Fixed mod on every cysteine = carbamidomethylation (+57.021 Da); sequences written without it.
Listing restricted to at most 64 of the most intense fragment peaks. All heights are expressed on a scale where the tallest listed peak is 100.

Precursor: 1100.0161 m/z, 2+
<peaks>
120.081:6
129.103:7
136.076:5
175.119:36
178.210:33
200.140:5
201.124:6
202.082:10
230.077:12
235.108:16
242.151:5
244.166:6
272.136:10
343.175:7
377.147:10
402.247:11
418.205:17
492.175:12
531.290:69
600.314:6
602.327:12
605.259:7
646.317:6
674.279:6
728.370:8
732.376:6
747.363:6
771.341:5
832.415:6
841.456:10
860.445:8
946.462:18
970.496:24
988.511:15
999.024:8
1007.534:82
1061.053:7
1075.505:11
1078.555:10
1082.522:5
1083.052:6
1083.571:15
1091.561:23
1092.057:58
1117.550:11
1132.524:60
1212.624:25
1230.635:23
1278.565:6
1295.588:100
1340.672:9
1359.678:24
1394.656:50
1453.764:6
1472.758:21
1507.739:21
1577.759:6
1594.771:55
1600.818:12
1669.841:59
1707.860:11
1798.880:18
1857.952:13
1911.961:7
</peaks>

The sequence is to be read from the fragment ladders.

Charge 2+ and m/z 1100.0161 put the neutral mass of the precursor at 2198.018 Da.

y series from the C-terminal end, starting value H2O + H+ (19.018):
y1 175.119: +156.101 = R
y3 418.205: +243.086 = possibly D + Q, or E + N, or G + W (order not shown)
y4 531.290: +113.085 = L/I
y5 602.327: +71.037 = A
y7 832.415: +230.088 = possibly E + T (order not shown)
y8 946.462: +114.047 = N
y9 1075.505: +129.043 = E
y10 1132.524: +57.019 = G
y11 1295.588: +163.064 = Y
y12 1394.656: +99.068 = V
y13 1507.739: +113.083 = L/I
y14 1594.771: +87.032 = S
y15 1707.860: +113.089 = L/I
Step from the last y ion to MH+: 491.16 = an unresolved gap

Beginning at a proton (1.007), read the b ions from the N-terminus:
b 377.147: +376.140 = an unresolved gap
b 492.175: +115.028 = tentatively D
b 605.259: +113.084 = L/I

Together the steps give [376.140][115.028]LSLVYGEN[230.088]AL[243.086]R, with each open stretch written as its mass. L stands for leucine or isoleucine, which have the same mass.

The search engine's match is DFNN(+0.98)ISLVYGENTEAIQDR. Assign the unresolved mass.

Gap 376.140 -> DFN (376.138)
Gap 115.028 -> N(+0.98) (115.027)
Gap 230.088 -> TE (230.090)
Gap 243.086 -> QD (243.086)
Peptide mass: 2198.013 Da (calculated).

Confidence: highly likely
Close rivals: DFN(+0.98)NISLVYGENTEAIQDR	less likely
Peaks accounted for, assuming the first:
- y11, 1295.588
- y4, 531.290
- y10, 1132.524
- y14, 1594.771
- y12, 1394.656
- y1, 175.119
- y13, 1507.739
- y8, 946.462
- y3, 418.205
- a2, 235.108
- y5, 602.327
- NN(+0.98) internal, 230.077
- b4, 492.175
- y15, 1707.860
- y9, 1075.505
- y2-H2O, 272.136
- NN(+0.98)-CO internal, 202.082
- b3, 377.147
- b5, 605.259
- imm. F, 120.081
- IS internal, 201.124
- b6-H2O, 674.279
- y14-NH3, 1577.759
- y7, 832.415
- y11-NH3, 1278.565
- IQ internal, 242.151
- imm. Y, 136.076